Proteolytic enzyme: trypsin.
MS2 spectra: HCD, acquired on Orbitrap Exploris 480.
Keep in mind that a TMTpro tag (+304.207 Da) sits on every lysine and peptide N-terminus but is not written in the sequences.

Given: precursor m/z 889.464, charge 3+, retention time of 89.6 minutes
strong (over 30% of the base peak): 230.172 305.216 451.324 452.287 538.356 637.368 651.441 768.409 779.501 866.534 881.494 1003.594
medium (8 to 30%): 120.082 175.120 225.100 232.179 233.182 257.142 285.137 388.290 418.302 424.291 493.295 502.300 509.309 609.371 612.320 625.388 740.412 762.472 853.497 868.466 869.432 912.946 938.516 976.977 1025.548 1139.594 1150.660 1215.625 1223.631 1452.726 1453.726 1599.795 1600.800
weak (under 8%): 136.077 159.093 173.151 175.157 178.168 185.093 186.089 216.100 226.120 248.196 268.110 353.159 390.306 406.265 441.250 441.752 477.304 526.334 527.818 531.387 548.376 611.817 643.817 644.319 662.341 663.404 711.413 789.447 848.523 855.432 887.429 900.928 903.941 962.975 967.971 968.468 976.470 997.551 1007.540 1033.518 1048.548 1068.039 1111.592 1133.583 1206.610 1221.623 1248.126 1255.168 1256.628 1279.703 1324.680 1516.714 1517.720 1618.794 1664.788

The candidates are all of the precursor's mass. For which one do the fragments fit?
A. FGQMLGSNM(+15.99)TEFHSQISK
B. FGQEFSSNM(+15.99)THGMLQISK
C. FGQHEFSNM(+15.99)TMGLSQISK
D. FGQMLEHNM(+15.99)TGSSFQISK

A. b and y ions matched to peaks: 19 for A, 7 for B, 9 for C and 9 for D.

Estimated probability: 99%
Annotated peaks: 451.324 (y1 +K) | 538.356 (y2 +S) | 651.441 (y3 +I) | 779.501 (y4 +Q) | 866.534 (y5 +S) | 1003.594 (y6 +H) | 502.300 (y6++) | 1150.660 (y7 +F) | 1279.703 (y8 +E) | 452.287 (b1 +F) | 509.309 (b2 +G) | 637.368 (b3 +Q) | 768.409 (b4 +M) | 881.494 (b5 +L) | 938.516 (b6 +G) | 1025.548 (b7 +S) | 1139.594 (b8 +N) | 1516.714 (b11 +M(+15.99)TE) | 900.928 (b13++ +FH) | 762.472 (y4-NH3) | 848.523 (y5-H2O) | 493.295 (y6-H2O++) | 1007.540 (b7-H2O) | 1452.726 (b11-CH4SO) | 1599.795 (b12-CH4SO) | 424.291 (a1) | 609.371 (a3) | 740.412 (a4) | 853.497 (a5) | 997.551 (a7) | 1111.592 (a8) | 186.089 (GQ internal) | 216.100 (SQ internal) | 225.100 (HS internal) | 257.142 (FH-CO internal) | 285.137 (FH internal) | 353.159 (HSQ internal) | 120.082 (F immonium) | 305.216 (tag ion) | 1453.726 (b11-CH4SO M+1) | 1517.720 (b11 M+1) | 1600.800 (b12-CH4SO M+1)